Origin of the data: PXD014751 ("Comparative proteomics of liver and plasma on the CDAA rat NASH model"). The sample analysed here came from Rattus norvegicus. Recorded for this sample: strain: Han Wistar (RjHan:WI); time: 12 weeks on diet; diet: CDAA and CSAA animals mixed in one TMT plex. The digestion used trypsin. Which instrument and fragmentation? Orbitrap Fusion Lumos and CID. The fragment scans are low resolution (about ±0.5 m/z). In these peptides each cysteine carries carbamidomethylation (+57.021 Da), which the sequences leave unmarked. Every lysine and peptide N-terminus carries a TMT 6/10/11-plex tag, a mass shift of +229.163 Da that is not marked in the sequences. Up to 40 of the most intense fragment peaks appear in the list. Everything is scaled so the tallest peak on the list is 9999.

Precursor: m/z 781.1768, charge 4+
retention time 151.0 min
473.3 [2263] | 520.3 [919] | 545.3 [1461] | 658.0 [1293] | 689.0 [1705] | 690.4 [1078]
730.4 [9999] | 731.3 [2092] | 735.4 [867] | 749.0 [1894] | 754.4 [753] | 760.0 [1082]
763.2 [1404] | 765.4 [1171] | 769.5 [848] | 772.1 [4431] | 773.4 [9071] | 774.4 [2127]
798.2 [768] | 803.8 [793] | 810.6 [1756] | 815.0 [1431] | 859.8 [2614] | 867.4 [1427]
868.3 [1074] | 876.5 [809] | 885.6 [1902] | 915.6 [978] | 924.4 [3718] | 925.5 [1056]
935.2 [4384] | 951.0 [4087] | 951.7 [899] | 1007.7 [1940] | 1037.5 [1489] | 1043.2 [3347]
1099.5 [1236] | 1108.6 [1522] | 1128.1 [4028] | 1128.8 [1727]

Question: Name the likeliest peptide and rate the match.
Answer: SLDLDPSKTNVSGGAIALGHPLGGSGSR
Confidence in the match: secure

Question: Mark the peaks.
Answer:
520.3	y6
730.4	y8
867.4	y9
924.4	y10
1037.5	y11
1108.6	y12
859.8	y25^3
545.3	b3
773.4	b5
658.0	b8^2
765.4	b10^2
815.0	b11^2
915.6	b14^2
951.0	b15^2
1007.7	b16^2
1043.2	b17^2
1099.5	b18^2
1128.1	b19^2
798.2	b20^3
935.2	b25^3
731.3	y8+i
774.4	b5+i
925.5	y10+i

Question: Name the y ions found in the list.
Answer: y6, y8, y9, y10, y11, y12 and y25.

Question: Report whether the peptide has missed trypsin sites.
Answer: Yes: after K8 (1 in all).

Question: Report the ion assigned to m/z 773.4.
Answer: The m/z 773.4 peak is b5, meaning the first 5 residues (SLDLD), charge 1+.

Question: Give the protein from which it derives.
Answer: 3-ketoacyl-CoA thiolase, mitochondrial (Acaa2, P13437), residues 333 to 360.